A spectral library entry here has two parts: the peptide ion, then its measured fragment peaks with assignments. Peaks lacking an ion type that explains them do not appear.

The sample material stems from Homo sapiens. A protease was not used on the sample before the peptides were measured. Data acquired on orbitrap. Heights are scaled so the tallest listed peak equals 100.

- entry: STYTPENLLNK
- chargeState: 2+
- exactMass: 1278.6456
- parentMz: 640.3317
Mass	I	Ion
129.103	4	y1-H2O
130.086	2	y1-NH3
136.076	44	imm Y
147.113	3	y1
161.092	9	a2
171.077	3	b2-H2O
189.087	10	b2
227.103	2	int. PE
237.124	10	int. TY-CO
244.128	1	y2-NH3
247.108	2	int. TY-H2O
261.157	7	y2
265.118	11	int. TY
334.140	17	b3-H2O
341.146	4	int. PEN
352.151	4	b3
374.240	4	y3
435.187	3	b4-H2O
453.195	4	b4
454.231	8	int. PENL
487.321	2	y4
537.281	3	y9-H2O(2+)
567.315	5	int. PENLL
601.367	5	y5
631.325	1	parent-H2O(2+)
681.353	1	int. PENLLN
730.407	3	y6
810.435	4	y7-NH3
827.463	100	y7
928.511	15	y8
1073.566	1	y9-H2O
1091.577	9	y9
Match probability: 99%

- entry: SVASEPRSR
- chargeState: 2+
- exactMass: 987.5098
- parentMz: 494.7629
Mass	I	Ion
70.065	2	imm P
72.081	2	imm V
112.087	1	imm R-NH3
159.113	8	a2
175.120	2	y1
187.108	5	b2
498.280	2	y4-NH3
515.306	10	y4
714.355	3	y6-NH3
731.378	1	y6
785.388	5	y7-NH3
802.419	7	y7
901.488	1	y8
988.519	100	parent
Match probability: 99%